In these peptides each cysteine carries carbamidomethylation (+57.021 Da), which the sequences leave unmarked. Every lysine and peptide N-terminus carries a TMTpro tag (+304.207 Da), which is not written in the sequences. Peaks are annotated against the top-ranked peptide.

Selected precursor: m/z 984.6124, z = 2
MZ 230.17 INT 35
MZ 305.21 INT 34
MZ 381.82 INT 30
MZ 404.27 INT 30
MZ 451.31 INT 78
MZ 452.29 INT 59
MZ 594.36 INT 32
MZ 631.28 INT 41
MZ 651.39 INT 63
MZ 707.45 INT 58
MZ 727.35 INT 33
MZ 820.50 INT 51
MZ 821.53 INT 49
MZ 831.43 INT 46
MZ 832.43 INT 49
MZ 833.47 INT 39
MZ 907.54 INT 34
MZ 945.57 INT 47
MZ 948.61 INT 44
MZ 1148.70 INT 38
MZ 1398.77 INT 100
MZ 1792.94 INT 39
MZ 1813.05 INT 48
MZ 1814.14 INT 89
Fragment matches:
651.39 y3 +AEK
948.61 y6 +LAL
1148.70 y8 +TV
452.29 b1 +F
594.36 b3 +AA
707.45 b4 +L
305.21 tag ion
Possible peptides:
1. FAALITVLALAEK (confident, 99%)
Formula: C81[13C]14H160N16[15N]4O23
Calculated mass: 1967.2316 Da
Error: -10.9 ppm
Matched intensity: 28%
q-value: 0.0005
Measured neutral mass: 1967.210 Da
Stretches of unproven order: T6-V7, L8-L10, A11-K13

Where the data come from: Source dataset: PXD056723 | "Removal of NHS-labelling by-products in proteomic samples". The study's record names Homo sapiens and Bos taurus. Sample details: strain: Expi293; material: cell line tryptic peptides; treatment: Tris quench. Protease used: trypsin. Instrument and fragmentation method: Orbitrap Ascend, HCD.